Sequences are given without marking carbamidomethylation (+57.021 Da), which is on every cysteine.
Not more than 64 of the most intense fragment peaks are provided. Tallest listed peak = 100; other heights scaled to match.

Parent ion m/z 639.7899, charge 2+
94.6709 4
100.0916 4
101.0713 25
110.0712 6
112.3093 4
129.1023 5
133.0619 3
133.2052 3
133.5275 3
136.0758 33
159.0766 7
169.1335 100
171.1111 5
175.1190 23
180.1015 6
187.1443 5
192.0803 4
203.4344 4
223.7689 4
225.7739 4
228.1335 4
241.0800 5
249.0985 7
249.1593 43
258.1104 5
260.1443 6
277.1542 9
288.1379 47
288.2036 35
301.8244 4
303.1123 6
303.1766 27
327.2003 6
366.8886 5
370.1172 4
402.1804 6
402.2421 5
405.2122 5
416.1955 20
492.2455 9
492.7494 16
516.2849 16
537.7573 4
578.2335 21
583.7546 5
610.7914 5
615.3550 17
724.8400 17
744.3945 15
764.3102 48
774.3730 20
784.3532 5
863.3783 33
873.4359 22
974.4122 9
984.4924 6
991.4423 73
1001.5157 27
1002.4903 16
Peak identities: y1 +R (175.1190) | y2 +Q (303.1766) | y4 +CD (578.2335) | y5 +W (764.3102) | y6 +V (863.3783) | y7 +Q (991.4423) | b2 +[Carbamyl]-LM (288.1379) | b3 +Q (416.1955) | y7-NH3 (974.4122) | a1 (129.1023) | a2 (260.1443) | imm Q (101.0713)
Match: [Carbamyl]-LMQVWCDQR (confidence 0.99)
Share of listed intensity explained: 38%
Backbone bonds with an ion: 6 of 8
From protein: Angiopoietin-related protein 2 (ANGPTL2, Q9UKU9)
Protein positions: 302-310
Protein's organism: Homo sapiens
Order not shown by the fragments: L1-M2, C6-D7

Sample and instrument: Derived from Homo sapiens. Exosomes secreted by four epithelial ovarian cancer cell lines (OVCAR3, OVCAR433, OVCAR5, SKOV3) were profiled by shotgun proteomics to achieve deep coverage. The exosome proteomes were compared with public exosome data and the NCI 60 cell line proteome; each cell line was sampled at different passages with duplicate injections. Recorded for this sample: strain: OVCAR3; material: exosomes from cell culture; health: epithelial ovarian cancer; method: Q Exactive LC-MS/MS. Cleaved with trypsin. The fragments were produced by HCD.